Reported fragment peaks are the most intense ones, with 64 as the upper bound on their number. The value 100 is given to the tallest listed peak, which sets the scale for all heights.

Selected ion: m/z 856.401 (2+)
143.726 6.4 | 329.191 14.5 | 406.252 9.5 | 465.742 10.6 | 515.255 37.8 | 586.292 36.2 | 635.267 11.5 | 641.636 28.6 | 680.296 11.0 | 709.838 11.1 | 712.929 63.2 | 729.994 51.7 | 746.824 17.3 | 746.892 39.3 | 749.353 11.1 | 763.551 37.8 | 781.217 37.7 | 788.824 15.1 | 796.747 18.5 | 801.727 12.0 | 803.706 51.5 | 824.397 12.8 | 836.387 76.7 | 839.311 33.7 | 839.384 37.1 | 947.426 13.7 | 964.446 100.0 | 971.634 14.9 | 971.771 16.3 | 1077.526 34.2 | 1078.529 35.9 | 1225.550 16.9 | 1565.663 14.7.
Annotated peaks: 329.191 y3 +GPR, 515.255 y5 +GE, 586.292 y6 +A, 749.353 y7 +Y, 836.387 y8 +S, 964.446 y9 +Q, 1077.526 y10 +I, 635.267 b6, 947.426 y9-NH3, 824.397 p-CH4SO++, 1078.529 y10 isotope
Interpretation: ITGSEM[Oxidation]IQSYAGEGPR (fairly high, 90%)
Modified residues: oxidation on M6
Calculated monoisotopic mass: 1710.7883 Da
Cleavages seen: 7 of 15
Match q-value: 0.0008
Protein match: 26S proteasome ATPase subunit S4 (SS50377_12551, V6LRU3)
Taxon: Spironucleus salmonicida
Measured neutral mass: 1710.787 Da
Stretches of unproven order: I1-M6, G12-E13, G14-R16

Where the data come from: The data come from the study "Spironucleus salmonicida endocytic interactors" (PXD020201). The sample derives from Spironucleus salmonicida. Native anti-HA co-immunoprecipitation from wild-type and HA-CHC transgenic S. salmonicida trophozoites without cross-linking; SDS-PAGE, Instant blue staining, in-gel trypsin digestion; label-free LC-MS/MS on Orbitrap Fusion Lumos; Scaffold spectral-count filtering. Sample details: extract: native anti-HA co-immunoprecipitation eluate. Proteins were digested with trypsin. Instrument: Orbitrap Fusion Lumos.